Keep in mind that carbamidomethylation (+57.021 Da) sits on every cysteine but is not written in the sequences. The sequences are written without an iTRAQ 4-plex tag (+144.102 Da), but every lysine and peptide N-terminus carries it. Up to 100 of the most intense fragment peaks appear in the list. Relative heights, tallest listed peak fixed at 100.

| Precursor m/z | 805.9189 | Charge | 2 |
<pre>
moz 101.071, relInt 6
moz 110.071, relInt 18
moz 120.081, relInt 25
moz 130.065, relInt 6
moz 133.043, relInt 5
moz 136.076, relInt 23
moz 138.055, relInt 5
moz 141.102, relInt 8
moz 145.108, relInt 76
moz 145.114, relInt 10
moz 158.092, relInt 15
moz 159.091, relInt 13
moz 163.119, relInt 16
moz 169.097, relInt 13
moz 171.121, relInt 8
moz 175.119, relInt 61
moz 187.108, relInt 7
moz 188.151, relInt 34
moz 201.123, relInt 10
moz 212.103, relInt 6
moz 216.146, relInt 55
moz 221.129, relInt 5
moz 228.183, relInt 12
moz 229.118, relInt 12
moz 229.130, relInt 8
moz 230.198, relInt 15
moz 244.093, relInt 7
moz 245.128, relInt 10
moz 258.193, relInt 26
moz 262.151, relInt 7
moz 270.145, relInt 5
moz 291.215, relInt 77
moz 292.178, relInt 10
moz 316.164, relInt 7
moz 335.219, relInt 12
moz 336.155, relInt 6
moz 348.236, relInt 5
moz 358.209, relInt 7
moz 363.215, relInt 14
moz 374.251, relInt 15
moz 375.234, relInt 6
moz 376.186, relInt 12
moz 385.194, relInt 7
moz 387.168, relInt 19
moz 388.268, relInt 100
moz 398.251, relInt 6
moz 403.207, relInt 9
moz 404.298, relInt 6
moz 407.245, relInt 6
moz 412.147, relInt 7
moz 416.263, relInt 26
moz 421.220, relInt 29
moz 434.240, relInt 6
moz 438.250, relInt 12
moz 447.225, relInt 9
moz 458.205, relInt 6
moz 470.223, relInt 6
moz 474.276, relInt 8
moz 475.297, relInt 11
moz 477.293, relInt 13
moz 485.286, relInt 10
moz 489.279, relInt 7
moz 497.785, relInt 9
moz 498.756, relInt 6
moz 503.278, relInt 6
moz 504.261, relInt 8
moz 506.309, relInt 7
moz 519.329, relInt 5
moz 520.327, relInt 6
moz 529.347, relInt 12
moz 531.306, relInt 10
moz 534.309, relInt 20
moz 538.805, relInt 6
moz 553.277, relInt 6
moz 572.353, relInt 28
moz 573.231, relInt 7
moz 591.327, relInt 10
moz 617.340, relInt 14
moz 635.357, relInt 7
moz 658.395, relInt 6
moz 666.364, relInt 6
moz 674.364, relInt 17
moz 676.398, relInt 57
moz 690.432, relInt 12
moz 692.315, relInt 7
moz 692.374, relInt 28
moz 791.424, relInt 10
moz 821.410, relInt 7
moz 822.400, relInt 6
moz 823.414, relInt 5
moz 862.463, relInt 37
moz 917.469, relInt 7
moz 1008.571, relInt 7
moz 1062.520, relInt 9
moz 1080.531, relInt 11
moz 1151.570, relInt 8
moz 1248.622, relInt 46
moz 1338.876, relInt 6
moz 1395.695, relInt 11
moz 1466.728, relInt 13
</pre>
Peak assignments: 175.119 [y1 +R]; 262.151 [y2 +S]; 375.234 [y3 +L]; 676.398 [y6 +TSI]; 791.424 [y7 +D]; 862.463 [y8 +A]; 1080.531 [y9 +W(+31.99)]; 1151.570 [y10 +A]; 1248.622 [y11 +P]; 1395.695 [y12 +F]; 216.146 [b1 +A]; 363.215 [b2 +F]; 531.306 [b4 +PA]; 158.092 [y1-NH3]; 358.209 [y3-NH3]; 658.395 [y6-H2O]; 1062.520 [y9-H2O]; 188.151 [a1]; 335.219 [a2]; 316.164 [internal FPA]; 387.168 [internal PAW(+31.99)]; 458.205 [internal PAW(+31.99)A]; 573.231 [internal PAW(+31.99)AD]; 120.081 [immonium F]; 159.091 [immonium W]; 145.108 [intact tag]
Candidates, best first:
- AFPAW(+31.99)ADTSILSR | 0.90
Chemical formula: C70[13C]3H111N18[15N]O22
Precursor mass error: +0.6 ppm
Explained intensity: 38%
Cleavages seen: 10 of 12
Taxon: Mus musculus
Stretches of unproven order: T8-I10

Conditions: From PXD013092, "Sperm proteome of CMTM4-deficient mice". Derived from Mus musculus. Recorded for this sample: material: sperm; itraq mix: Cmtm4 knockout and wild type. The proteins had been digested by trypsin. The instrument was Q Exactive.